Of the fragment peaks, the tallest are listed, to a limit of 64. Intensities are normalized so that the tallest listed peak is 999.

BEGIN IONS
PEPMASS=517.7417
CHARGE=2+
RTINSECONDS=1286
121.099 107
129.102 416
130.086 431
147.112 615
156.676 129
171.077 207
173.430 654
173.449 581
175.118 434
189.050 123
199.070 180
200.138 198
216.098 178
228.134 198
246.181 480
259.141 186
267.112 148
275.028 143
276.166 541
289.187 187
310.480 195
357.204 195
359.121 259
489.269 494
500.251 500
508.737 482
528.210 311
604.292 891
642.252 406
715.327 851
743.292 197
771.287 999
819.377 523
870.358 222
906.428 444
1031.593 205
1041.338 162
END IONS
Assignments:
m/z 771.287: b7-H2O
m/z 604.292: y5
m/z 715.327: y6-NH3
m/z 147.112: y1
m/z 819.377: y7
m/z 489.269: y4
m/z 508.737: prec-H2O 2+
m/z 246.181: y2
m/z 906.428: y8
m/z 130.086: y1-NH3
m/z 129.102: y1-H2O
m/z 642.252: b6-H2O
m/z 528.210: b5-H2O
m/z 359.121: int DNE
m/z 870.358: b8-H2O
m/z 199.070: b2-NH3
m/z 216.098: b2
Ranking:
1. QSSQDNEVK: near certain
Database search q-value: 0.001 | Species: Mus musculus | Neutral mass: 1033.469 Da | Order not shown by the fragments: S3-Q4, N6-E7

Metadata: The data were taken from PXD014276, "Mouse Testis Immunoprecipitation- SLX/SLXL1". The specimen is from Mus musculus. Conditions of this sample: material: testis lysate; treatment: SLX/SLXL1 antibody immunoprecipitation. Protein digestion was performed with trypsin. The technique used to fragment the peptides was HCD.